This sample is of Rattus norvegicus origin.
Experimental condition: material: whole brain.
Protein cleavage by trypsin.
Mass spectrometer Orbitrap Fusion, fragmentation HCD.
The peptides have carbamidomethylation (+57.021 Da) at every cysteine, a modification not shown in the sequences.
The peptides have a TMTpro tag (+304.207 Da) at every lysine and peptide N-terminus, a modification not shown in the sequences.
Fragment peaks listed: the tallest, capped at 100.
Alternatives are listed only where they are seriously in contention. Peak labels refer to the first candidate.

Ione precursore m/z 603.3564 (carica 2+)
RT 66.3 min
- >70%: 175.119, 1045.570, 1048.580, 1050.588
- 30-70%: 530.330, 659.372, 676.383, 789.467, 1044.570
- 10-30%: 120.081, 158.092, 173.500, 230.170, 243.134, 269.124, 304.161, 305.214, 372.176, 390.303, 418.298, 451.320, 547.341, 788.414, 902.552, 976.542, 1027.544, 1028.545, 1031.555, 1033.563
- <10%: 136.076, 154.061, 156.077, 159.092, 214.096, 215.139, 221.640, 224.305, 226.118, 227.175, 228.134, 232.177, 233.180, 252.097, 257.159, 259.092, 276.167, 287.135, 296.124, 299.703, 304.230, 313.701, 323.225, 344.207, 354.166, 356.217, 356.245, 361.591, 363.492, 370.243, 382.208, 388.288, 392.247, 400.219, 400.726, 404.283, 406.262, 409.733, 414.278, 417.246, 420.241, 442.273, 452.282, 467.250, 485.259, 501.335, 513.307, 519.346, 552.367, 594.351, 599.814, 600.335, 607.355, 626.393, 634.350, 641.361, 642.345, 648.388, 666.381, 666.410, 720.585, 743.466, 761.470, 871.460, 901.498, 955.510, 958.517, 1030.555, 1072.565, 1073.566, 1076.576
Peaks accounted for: {"158.092": "y1-NH3", "175.119": "y1", "287.135": "y2-NH3", "304.161": "y2", "305.214": "whole tag", "354.166": "EEL-H2O internal", "356.217": "ELI internal", "372.176": "EEL internal", "390.303": "a1", "400.219": "y3-NH3", "417.246": "y3", "418.298": "b1", "485.259": "EELI internal", "513.307": "y4-NH3", "519.346": "a2", "530.330": "y4", "547.341": "b2", "594.351": "precursor-H2O++", "641.361": "y5-H2O", "642.345": "y5-NH3", "648.388": "a3", "659.372": "y5", "676.383": "b3", "761.470": "a4", "788.414": "y6", "789.467": "b4", "902.552": "b5"}
Sequence: IEELIER (confidence 30%); or IEELLER (confidence 30%); or LEELLER (confidence 30%)
I/L variants: identical fragment masses.